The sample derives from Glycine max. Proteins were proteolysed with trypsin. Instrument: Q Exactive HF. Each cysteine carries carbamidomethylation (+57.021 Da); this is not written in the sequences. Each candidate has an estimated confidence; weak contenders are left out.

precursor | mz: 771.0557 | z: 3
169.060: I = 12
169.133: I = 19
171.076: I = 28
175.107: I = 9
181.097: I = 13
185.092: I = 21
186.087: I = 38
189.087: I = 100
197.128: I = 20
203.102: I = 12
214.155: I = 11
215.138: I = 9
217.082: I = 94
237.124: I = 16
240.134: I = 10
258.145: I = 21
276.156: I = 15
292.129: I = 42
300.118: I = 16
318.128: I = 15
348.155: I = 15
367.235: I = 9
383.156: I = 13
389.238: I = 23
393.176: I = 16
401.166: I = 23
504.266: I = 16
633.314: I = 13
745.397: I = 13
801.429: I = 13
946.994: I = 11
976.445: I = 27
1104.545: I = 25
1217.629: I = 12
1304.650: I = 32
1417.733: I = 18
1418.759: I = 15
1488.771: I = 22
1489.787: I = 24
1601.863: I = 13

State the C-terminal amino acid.
Lysine, symbol K.

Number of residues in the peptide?
It contains 20 residues.

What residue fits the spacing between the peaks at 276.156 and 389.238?
The gap amounts to 113.082; the matching residue is leucine or isoleucine (L/I) at residue mass 113.084.

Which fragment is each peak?
internal TT-CO at 175.107; internal TT-H2O at 185.092; a2 at 189.087; internal TT at 203.102; b2 at 217.082; y2-H2O at 258.145; y2 at 276.156; internal YQ at 292.129; b3-H2O at 300.118; b3 at 318.128; y3 at 389.238; internal TYQ at 393.176; b4-H2O at 401.166; y4 at 504.266; y5 at 633.314; y14^2 at 801.429; y16^2 at 946.994; y8 at 976.445; y9 at 1104.545; y10 at 1217.629; y11 at 1304.650; y12 at 1417.733; y13 at 1488.771; y13+i at 1489.787; y14 at 1601.863

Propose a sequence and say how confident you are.
SETTYQIALSIKDEVEDLEK
Probability: 99%
Lower-ranked matches: none found

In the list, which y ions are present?
y2, y3, y4, y5, y8, y9, y10, y11, y12, y13, y14 and y16.

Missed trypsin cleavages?
1 left uncut: after K12.